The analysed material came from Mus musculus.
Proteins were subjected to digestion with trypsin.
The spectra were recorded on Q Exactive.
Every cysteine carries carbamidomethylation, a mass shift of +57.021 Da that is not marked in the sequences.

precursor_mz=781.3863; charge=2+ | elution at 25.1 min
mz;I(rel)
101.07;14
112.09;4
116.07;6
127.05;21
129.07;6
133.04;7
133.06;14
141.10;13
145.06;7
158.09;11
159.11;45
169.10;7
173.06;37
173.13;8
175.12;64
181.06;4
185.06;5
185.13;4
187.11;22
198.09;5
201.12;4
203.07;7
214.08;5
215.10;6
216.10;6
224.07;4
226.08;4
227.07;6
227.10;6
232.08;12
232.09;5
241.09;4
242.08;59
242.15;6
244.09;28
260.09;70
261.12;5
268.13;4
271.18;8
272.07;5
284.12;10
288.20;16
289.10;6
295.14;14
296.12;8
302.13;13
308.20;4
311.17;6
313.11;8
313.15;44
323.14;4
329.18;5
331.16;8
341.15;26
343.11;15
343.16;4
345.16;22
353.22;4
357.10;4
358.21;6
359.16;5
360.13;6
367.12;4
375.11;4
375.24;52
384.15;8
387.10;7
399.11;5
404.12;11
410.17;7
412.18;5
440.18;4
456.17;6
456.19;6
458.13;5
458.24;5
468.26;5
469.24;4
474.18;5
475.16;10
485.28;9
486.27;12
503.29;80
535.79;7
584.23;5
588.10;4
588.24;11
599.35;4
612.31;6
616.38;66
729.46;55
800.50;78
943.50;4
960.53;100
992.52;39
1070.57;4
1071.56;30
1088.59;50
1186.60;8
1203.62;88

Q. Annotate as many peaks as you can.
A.
ion	m/z
y1	175.12
y2	288.20
y3	375.24
y4	503.29
y5	616.38
y6	729.46
y7	800.50
y8	960.53
y9	1088.59
y10	1203.62
b2	173.06
b3	260.09
b4	359.16
b5	474.18
y1-NH3	158.09
y2-NH3	271.18
y3-NH3	358.21
y4-H2O	485.28
y4-NH3	486.27
y5-NH3	599.35
y8-NH3	943.50
y9-H2O	1070.57
y9-NH3	1071.56
y9-H2O++	535.79
y10-NH3	1186.60
b3-H2O	242.08
b4-H2O	341.15
b5-H2O	456.17
b6-H2O	584.23
a2	145.06
a3	232.09
a4	331.16
SV-CO internal	159.11
SV-H2O internal	169.10
SI-CO internal	173.13
DS-H2O internal	185.06
AL internal	185.13
SV internal	187.11
QS-H2O internal	198.09
SI internal	201.12
DS internal	203.07
VD internal	215.10
QS internal	216.10
CA internal	232.08
IQ internal	242.15
DQ internal	244.09
DSV-H2O internal	284.12
QC internal	289.10
DSV internal	302.13
IQS-H2O internal	311.17
IQS internal	329.18
VDQ internal	343.16
CAL internal	345.16
QCA internal	360.13
DQC internal	404.12
CALI internal	458.24
DQCA internal	475.16
Q immonium	101.07
R-NH3 immonium	112.09
C(cam) immonium	133.04

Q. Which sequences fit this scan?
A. GDSVDQCALIQSIR - 0.99